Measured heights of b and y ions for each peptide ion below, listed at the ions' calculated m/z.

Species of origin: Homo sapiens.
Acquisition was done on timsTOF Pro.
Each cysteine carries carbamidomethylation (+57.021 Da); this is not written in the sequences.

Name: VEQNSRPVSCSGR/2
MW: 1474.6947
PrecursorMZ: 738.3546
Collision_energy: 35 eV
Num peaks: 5
319.172 836 y3
566.235 799 y5
665.304 999 y6
714.353 490 b6
762.356 836 y7

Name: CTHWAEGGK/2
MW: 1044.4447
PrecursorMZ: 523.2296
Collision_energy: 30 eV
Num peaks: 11
261.156 845 y3
390.198 538 y4
399.145 860 b3
461.235 891 y5
585.224 369 b4
647.315 200 y6
656.261 876 b5
784.374 430 y7
785.304 999 b6
842.325 645 b7
885.421 907 y8

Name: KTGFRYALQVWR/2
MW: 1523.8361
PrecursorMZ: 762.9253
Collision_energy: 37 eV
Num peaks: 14
230.150 105 b2
287.171 463 b3
434.240 736 b4
460.267 526 y3
588.325 158 y4
590.341 999 b5
701.409 494 y5
753.404 421 b6
772.446 116 y6
824.441 116 b7
937.525 284 b8
1065.584 652 b9
1238.679 221 y9
1295.701 126 y10

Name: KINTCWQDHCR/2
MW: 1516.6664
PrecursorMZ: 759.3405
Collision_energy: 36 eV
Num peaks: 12
335.150 247 y2
356.229 333 b3
472.209 999 y3
587.235 107 y4
715.294 623 y5
803.387 430 b6
901.373 290 y6
931.445 440 b7
1046.472 247 b8
1061.404 483 y7
1162.452 258 y8
1276.495 774 y9

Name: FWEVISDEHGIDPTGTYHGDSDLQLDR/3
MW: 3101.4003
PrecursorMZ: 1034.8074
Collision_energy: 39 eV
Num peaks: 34
334.155 999 b2
403.230 706 y3
463.198 848 b3
531.289 646 y4
562.266 282 b4
644.373 474 y5
657.312 101 b11(2+)
675.350 212 b5
738.839 626 y13(2+)
762.382 383 b6
789.363 121 y14(2+)
837.890 545 y15(2+)
846.432 525 y7
892.910 394 b16(2+)
951.945 717 y17(2+)
961.458 212 y8
980.456 464 y18(2+)
1018.480 232 y9
1042.971 111 b18(2+)
1048.985 434 y19(2+)
1071.482 232 b19(2+)
1113.506 353 y20(2+)
1143.510 474 b9
1155.539 202 y10
1171.020 414 y21(2+)
1172.511 605 b21(2+)
1200.532 636 b10
1214.536 484 y22(2+)
1230.025 394 b22(2+)
1271.078 101 y23(2+)
1313.616 121 b11
1320.612 111 y24(2+)
1385.134 333 y25(2+)
1428.643 596 b12

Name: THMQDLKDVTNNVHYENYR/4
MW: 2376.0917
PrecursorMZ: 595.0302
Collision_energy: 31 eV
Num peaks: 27
239.114 456 b2
338.182 369 y2
370.154 358 b3
441.199 532 y6(2+)
452.225 602 y3
485.227 331 b8(2+)
498.213 206 b4
534.761 179 b9(2+)
547.754 277 y8(2+)
581.268 836 y4
585.285 250 b10(2+)
613.240 852 b5
642.306 223 b11(2+)
655.300 798 y10(2+)
699.328 668 b12(2+)
704.834 54 y11(2+)
726.324 418 b6
744.331 994 y5
762.347 521 y12(2+)
826.395 277 y13(2+)
854.419 60 b7
881.390 999 y6
940.450 212 y15(2+)
969.446 168 b8
980.458 168 y7
1094.501 201 y8
1169.562 109 b10

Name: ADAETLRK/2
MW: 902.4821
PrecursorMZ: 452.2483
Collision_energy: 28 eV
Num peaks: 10
303.214 335 y2
387.151 340 b4
416.298 737 y3
488.199 68 b5
517.346 645 y4
601.283 112 b6
646.388 999 y5
717.425 946 y6
757.384 116 b7
832.452 199 y7

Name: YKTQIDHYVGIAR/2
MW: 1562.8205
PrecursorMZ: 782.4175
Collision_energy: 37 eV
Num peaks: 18
246.156 581 y2
292.166 627 b2
359.240 627 y3
393.213 720 b3
416.262 639 y4
515.330 999 y5
521.272 569 b4
634.356 139 b5
678.393 674 y6
749.383 314 b6
815.452 325 y7
886.442 116 b7
930.479 325 y8
1043.563 279 y9
1148.573 290 b9
1171.622 302 y10
1205.595 128 b10
1272.670 581 y11

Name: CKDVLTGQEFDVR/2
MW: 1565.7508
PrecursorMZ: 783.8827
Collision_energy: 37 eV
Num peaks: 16
274.187 901 y2
289.133 783 b2
404.160 901 b3
503.228 705 b4
536.283 999 y4
616.312 901 b5
717.360 842 b6
774.381 548 b7
793.384 215 y6
850.405 783 y7
902.440 196 b8
951.453 764 y8
1064.537 940 y9
1163.605 215 y10
1278.632 196 y11
1293.578 529 b11

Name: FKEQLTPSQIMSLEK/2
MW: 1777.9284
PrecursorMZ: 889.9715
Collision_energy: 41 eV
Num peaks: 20
276.155 369 y2
276.171 572 b2
389.239 543 y3
405.213 466 b3
476.271 776 y4
533.272 369 b4
607.312 650 y5
646.356 999 b5
720.396 427 y6
747.404 689 b6
844.456 824 b7
935.487 136 y8
1032.539 640 y9
1133.587 310 y10
1172.631 320 b10
1246.671 388 y11
1303.672 107 b11
1374.730 466 y12
1503.772 233 y13
1503.788 301 b13